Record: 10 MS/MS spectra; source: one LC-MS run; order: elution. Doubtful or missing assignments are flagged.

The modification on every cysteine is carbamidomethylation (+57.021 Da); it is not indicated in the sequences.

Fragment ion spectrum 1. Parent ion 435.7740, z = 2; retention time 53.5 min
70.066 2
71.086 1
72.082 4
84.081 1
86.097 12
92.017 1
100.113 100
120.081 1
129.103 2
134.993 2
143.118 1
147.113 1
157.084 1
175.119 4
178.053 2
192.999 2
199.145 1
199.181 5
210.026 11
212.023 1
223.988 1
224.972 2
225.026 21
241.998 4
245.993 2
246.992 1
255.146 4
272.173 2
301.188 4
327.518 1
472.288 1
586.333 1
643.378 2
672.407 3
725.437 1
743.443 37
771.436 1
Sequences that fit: no confident match
Precursor neutral mass: 869.533 Da

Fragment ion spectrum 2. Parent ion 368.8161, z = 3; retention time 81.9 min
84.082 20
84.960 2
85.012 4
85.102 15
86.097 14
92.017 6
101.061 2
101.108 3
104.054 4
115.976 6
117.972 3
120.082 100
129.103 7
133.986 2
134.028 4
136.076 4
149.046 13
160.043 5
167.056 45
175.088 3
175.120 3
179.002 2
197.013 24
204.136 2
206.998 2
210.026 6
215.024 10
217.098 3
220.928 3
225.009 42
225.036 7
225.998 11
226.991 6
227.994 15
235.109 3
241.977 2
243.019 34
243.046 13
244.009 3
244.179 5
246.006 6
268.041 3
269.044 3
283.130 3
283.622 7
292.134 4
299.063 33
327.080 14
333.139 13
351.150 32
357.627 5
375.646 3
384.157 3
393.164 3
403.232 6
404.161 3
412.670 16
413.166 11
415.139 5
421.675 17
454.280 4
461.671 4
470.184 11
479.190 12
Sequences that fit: unknown
Precursor neutral mass: 1103.426 Da

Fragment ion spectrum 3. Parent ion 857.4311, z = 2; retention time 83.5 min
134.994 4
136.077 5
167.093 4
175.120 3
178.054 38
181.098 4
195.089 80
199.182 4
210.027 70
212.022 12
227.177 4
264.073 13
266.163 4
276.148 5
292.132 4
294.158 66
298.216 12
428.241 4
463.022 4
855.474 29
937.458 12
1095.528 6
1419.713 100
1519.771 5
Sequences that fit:
#1 GHVPGAVSAPYSTAGWR via the M+1 peak (probable, 90%)
Monoisotopic mass: 1711.8431 Da
Bonds covered: 5 of 16
Precursor neutral mass: 1712.848 Da (M+1 peak)
Interpreted peaks:
| m/z | ion |
|---|---|
| 136.077 | Y immonium |
| 167.093 | a2 |
| 175.120 | y1 |
| 195.089 | b2 |
| 266.163 | a3 |
| 276.148 | b3-H2O |
| 294.158 | b3 |
| 937.458 | y8 |
| 1095.528 | y10 |
| 1419.713 | y14 |

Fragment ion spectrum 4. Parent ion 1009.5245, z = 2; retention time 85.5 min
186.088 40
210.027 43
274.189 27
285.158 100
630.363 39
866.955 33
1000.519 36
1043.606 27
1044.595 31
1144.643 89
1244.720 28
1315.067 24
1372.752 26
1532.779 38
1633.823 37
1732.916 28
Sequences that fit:
#1 NAVVTCEVTGIKDGGLEVR via the M+1 peak (probable, 90%)
Monoisotopic mass: 2016.0310 Da
Bonds covered: 9 of 18
Precursor neutral mass: 2017.034 Da (M+1 peak)
Interpreted peaks:
| m/z | ion |
|---|---|
| 186.088 | b2 |
| 274.189 | y2 |
| 285.158 | b3 |
| 630.363 | y6 |
| 866.955 | y16++ |
| 1000.519 | precursor-NH3++ |
| 1043.606 | y10 |
| 1144.643 | y11 |
| 1372.752 | y13 |
| 1532.779 | y14 |
| 1633.823 | y15 |
| 1732.916 | y16 |

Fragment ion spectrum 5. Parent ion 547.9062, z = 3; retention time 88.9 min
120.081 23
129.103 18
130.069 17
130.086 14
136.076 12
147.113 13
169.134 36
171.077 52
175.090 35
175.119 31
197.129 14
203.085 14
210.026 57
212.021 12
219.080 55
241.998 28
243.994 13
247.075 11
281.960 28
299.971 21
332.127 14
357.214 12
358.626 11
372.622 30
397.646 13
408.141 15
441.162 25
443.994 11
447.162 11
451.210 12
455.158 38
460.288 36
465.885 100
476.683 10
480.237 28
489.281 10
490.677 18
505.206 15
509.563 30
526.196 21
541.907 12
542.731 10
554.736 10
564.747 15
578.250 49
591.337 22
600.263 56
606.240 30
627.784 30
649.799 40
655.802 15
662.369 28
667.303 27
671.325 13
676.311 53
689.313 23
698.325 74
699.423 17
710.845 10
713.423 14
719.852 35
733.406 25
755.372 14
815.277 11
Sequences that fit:
#1 DMPVAGGGGEAAMTALR and a calcium ion in place of two protons (+37.947 Da), position not fixed by the fragments (probable, 90%)
Precursor neutral mass: 1640.697 Da
Interpreted peaks:
| m/z | ion |
|---|---|
| 175.119 | y1 |
| 219.080 | a2 |
| 247.075 | b2 |
| 460.288 | y4 |
| 465.885 | y15+++ |
| 509.563 | y16+++ |
| 541.907 | precursor-H2O+++ |
| 564.747 | y12++ |
| 591.337 | y5 |
| 600.263 | y13++ |
| 649.799 | y14++ |
| 662.369 | y6 |
| 689.313 | y15-H2O++ |
| 698.325 | y15++ |
| 733.406 | y7 |

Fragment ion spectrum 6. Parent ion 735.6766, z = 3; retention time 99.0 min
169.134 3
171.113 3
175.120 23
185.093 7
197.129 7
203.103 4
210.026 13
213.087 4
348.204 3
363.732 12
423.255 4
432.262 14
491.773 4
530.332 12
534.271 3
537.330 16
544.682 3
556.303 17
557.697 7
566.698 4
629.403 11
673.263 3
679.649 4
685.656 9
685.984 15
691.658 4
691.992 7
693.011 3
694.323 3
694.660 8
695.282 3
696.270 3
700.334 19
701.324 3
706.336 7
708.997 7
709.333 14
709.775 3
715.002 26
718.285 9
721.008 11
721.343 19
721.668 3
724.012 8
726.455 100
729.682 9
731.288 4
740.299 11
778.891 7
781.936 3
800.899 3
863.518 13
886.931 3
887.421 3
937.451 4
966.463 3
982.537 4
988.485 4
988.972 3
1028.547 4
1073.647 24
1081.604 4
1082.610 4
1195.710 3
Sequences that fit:
#1 ETTTGDTLCDPLHPVILER and a calcium ion in place of two protons (+37.947 Da), position not fixed by the fragments (probable, 90%)
Precursor neutral mass: 2204.008 Da
Interpreted peaks:
| m/z | ion |
|---|---|
| 169.134 | internal PV-CO |
| 175.120 | y1 |
| 197.129 | internal PV |
| 203.103 | a2 |
| 213.087 | b2-H2O |
| 348.204 | internal PLH |
| 363.732 | y6++ |
| 423.255 | y7-H2O++ |
| 432.262 | y7++ |
| 530.332 | y4 |
| 537.330 | y9++ |
| 629.403 | y5 |
| 726.455 | y6 |
| 729.682 | precursor-H2O+++ |
| 731.288 | b13-H2O++ |
| 740.299 | b13++ |
| 800.899 | y13++ |
| 863.518 | y7 |
| 886.931 | y15++ |
| 937.451 | y16++ |
| 1073.647 | y9 |

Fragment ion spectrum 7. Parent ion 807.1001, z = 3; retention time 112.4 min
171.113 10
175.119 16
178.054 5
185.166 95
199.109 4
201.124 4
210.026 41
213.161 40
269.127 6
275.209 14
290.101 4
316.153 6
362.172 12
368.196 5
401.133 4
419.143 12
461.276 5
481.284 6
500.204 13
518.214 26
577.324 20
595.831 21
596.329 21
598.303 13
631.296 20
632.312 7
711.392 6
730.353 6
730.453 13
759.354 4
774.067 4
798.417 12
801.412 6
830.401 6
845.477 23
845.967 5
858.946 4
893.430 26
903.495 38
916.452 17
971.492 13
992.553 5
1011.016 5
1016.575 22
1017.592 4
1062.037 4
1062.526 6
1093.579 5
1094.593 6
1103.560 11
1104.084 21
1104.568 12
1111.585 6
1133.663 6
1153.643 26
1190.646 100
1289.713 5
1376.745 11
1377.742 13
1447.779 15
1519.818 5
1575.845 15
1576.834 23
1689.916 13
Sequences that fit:
#1 VISDSEVIGAASVPTFDGLVADKK via the M+1 peak (secure, 99%)
Monoisotopic mass: 2417.2690 Da
Bonds covered: 14 of 23
Precursor neutral mass: 2418.278 Da (M+1 peak)
Interpreted peaks:
| m/z | ion |
|---|---|
| 171.113 | internal IG |
| 185.166 | a2 |
| 199.109 | internal PT |
| 201.124 | internal IS |
| 213.161 | b2 |
| 275.209 | y2 |
| 290.101 | internal SDS |
| 316.153 | internal ISD |
| 419.143 | internal SDSE |
| 461.276 | y4 |
| 595.831 | y11++ |
| 596.329 | y11++ isotope |
| 631.296 | b6 |
| 730.353 | b7 |
| 730.453 | y7 |
| 845.477 | y8 |
| 971.492 | b10 |
| 992.553 | y9 |
| 1093.579 | y10 |
| 1103.560 | y22++ |
| 1111.585 | b12-H2O |
| 1190.646 | y11 |
| 1289.713 | y12 |
| 1376.745 | y13 |
| 1377.742 | y13 isotope |
| 1447.779 | y14 |
| 1575.845 | y16 |

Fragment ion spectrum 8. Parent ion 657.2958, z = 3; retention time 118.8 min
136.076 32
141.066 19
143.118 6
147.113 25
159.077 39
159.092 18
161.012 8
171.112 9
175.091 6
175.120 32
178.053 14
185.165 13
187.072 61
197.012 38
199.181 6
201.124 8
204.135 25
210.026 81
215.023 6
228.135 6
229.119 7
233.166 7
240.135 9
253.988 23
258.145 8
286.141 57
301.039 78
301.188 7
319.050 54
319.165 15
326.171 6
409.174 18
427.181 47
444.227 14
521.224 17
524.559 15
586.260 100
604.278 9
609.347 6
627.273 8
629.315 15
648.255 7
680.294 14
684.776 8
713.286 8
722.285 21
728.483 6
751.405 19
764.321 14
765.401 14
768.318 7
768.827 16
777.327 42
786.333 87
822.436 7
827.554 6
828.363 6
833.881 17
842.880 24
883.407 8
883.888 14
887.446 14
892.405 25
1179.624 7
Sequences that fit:
#1 GEVLPDLAESWTISDDGK with a calcium ion in place of two protons (+37.947 Da) (unlocalised) (uncertain, 40%)
Precursor neutral mass: 1968.866 Da
Interpreted peaks:
| m/z | ion |
|---|---|
| 147.113 | y1 |
| 159.077 | a2 |
| 159.092 | W immonium |
| 187.072 | b2 |
| 204.135 | y2 |
| 258.145 | a3 |
| 286.141 | b3 |
| 319.165 | y3 |
| 326.171 | internal LPD |
| 521.224 | y5 |
| 680.294 | y12++ |
| 777.327 | y14-H2O++ |
| 786.333 | y14++ |
| 833.881 | y15-H2O++ |
| 842.880 | y15++ |
| 883.407 | y16-H2O++ |
| 883.888 | y16-NH3++ |
| 892.405 | y16++ |

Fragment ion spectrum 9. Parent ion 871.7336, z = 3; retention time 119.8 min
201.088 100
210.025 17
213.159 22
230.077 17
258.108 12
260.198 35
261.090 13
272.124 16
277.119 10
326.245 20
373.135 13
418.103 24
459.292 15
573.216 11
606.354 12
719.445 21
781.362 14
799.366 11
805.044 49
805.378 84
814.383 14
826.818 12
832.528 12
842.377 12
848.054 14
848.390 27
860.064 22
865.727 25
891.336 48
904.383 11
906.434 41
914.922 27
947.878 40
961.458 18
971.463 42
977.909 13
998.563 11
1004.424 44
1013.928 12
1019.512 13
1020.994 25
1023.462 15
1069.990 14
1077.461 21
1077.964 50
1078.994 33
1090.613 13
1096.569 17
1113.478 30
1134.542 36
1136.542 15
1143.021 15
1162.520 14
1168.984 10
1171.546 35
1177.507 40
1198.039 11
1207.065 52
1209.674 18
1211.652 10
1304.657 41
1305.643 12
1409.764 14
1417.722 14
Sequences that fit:
#1 AEAGEDVLSNPGSEEEEILFAQIK and a calcium ion in place of two protons (+37.947 Da), position not fixed by the fragments (probable, 90%)
Precursor neutral mass: 2612.179 Da
Interpreted peaks:
| m/z | ion |
|---|---|
| 201.088 | b2 |
| 258.108 | internal EAG |
| 260.198 | y2 |
| 272.124 | b3 |
| 373.135 | internal AGED |
| 459.292 | y4 |
| 573.216 | b6 |
| 606.354 | y5 |
| 719.445 | y6 |
| 781.362 | y21+++ |
| 805.044 | y22+++ |
| 805.378 | y14-H2O++ |
| 814.383 | y14++ |
| 832.528 | y7 |
| 848.054 | y23+++ |
| 848.390 | y23+++ isotope |
| 865.727 | precursor-H2O+++ |
| 914.922 | y16++ |
| 971.463 | y17++ |
| 1020.994 | y18++ |
| 1069.990 | y19-NH3++ |
| 1090.613 | y9 |
| 1143.021 | y20++ |
| 1162.520 | y21-H2O++ |
| 1171.546 | y21++ |
| 1198.039 | y22-H2O++ |
| 1207.065 | y22++ |

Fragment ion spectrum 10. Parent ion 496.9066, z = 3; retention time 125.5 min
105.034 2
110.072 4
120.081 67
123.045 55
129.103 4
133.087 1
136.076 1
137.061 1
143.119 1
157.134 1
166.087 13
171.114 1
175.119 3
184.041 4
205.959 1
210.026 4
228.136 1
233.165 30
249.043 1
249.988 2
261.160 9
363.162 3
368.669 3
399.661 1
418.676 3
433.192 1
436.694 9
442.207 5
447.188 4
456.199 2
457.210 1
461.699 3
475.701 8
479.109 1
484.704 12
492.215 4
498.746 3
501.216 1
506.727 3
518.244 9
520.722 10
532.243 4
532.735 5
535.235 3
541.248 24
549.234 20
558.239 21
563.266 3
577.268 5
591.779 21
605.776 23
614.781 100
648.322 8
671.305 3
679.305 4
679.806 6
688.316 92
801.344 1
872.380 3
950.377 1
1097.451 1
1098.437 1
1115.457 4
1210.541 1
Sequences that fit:
#1 IFLNEAGQIEGLF and a calcium ion in place of two protons (+37.947 Da), position not fixed by the fragments (favoured, 75%)
Precursor neutral mass: 1487.698 Da
Interpreted peaks:
| m/z | ion |
|---|---|
| 120.081 | F immonium |
| 166.087 | y1 |
| 233.165 | a2 |
| 261.160 | b2 |
| 801.344 | y7 |
| 872.380 | y8 |
| 1097.451 | y10-H2O |
| 1098.437 | y10-NH3 |
| 1115.457 | y10 |
| 1210.541 | b11 |

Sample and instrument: Proteins were proteolysed with trypsin. MS instrument: Q Exactive.